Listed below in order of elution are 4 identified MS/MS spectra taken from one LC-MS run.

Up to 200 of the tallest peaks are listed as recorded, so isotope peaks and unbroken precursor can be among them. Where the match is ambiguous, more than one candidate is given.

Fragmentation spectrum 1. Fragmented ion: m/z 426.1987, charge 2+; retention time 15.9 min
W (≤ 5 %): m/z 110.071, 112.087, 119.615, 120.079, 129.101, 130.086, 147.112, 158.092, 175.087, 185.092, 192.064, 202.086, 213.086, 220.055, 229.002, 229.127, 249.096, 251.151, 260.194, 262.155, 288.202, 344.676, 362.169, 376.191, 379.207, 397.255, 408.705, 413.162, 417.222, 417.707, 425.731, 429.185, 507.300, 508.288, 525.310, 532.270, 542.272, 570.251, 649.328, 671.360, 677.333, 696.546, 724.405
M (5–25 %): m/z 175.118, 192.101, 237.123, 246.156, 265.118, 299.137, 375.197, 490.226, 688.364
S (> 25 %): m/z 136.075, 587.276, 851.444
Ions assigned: imm R-17 (112.09), imm Y (136.08), y(1)-17 (158.09), y(1) (175.12), int PD-28 (185.09), int PD (213.09), y(2)-17 (229.13), a(2) (237.12), y(2) (246.16), b(2) (265.12), b(3) (362.17), y(3) (375.20), y(4) (490.23), y(5)-17 (570.25), y(5) (587.28)
Assignment: YTPDEAR
Confidence: confident, 99%
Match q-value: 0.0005; Protein's organism: Drosophila melanogaster; Order not shown by the fragments: Y1-T2

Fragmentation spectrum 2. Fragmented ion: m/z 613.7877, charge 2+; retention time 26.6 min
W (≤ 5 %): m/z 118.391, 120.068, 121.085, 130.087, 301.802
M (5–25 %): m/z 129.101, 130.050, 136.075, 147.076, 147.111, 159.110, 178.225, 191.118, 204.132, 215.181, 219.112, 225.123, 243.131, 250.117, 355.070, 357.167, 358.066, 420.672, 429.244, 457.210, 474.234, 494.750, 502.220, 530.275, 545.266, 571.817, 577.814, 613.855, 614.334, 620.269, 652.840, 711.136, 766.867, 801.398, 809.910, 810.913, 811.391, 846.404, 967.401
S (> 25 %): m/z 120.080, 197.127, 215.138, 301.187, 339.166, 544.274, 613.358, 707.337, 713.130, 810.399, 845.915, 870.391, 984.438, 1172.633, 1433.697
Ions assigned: y(1)-18 (129.10), y(1)-17 (130.09), imm Y (136.08), y(1) (147.11), y(2) (204.13), a(2) (215.14), b(2)-18 (225.12), b(2) (243.13), y(3) (301.19), b(3)-18 (339.17), y(5) (429.24), b(4)-18 (502.22), y(6) (544.27), y(7) (707.34), y(8) (870.39), y(9)-17 (967.40), y(9) (984.44)
Assignment: ELNYYDGAPGK
Confidence: confident, 99%
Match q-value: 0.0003; Protein's organism: Drosophila melanogaster; Order not shown by the fragments: E1-L2, G7-A8

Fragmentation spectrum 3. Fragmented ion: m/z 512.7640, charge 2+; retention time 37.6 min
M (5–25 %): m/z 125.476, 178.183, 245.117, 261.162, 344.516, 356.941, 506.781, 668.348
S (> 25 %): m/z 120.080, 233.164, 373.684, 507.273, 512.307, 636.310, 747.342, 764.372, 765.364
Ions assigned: imm F (120.08), a(2) (233.16), b(2) (261.16), y(6)-18(2+) (373.68), y(4) (507.27), y(5) (636.31), y(6)-17 (747.34), y(6) (764.37)
Assignment: LFQEAFNR
Confidence: probable, 90%
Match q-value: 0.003; Order not shown by the fragments: L1-F2, A5-R8

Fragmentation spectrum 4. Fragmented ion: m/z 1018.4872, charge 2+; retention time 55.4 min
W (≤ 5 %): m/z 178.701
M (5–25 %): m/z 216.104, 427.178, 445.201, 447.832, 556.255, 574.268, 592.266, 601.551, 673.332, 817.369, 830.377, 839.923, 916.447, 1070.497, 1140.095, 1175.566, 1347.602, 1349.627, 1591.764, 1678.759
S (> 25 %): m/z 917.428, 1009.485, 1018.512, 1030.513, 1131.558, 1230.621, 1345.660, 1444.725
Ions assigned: b(4)-18 (427.18), b(4) (445.20), b(5)-18 (574.27), b(5) (592.27), y(12)(2+) (673.33), y(7) (830.38), y(15)(2+) (839.92), y(8) (917.43), precursor-18(2+) (1009.49), y(9) (1030.51), y(10) (1131.56), y(11) (1230.62), y(12) (1345.66), y(13) (1444.73), y(14) (1591.76)
Assignment: EDLSFVDVTLSC(cam)EHGSLK
Confidence: confident, 99%
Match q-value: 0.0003; Protein's organism: Drosophila melanogaster; Order not shown by the fragments: E1-L3, C12-K18

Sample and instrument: The origin of the sample is Drosophila melanogaster. Affinity purification coupled to mass spectrometry was used to identify proteins associated with four Polycomb Response Element DNA-binding factors (Combgap, Psq, Zeste and Adf1) in Drosophila. Nuclear extracts from S2 cells were immunoprecipitated with polyclonal antibodies against each factor or with non-immune rabbit IgG as a control, each in triplicate. S2 nuclear extract immunoprecipitated with antibody-coupled protein A Sepharose, SDS elution, TCA precipitation, SDC reduction/alkylation, trypsin digestion, SDB-RPS StageTip cleanup; nanoLC C18 reverse phase, Orbitrap Fusion Lumos, DDA with HCD. Experimental condition: strain: S2 cells; material: nuclear extract; extract: immunoprecipitation eluate. The sample was digested using trypsin. Instrument | Orbitrap Fusion Lumos.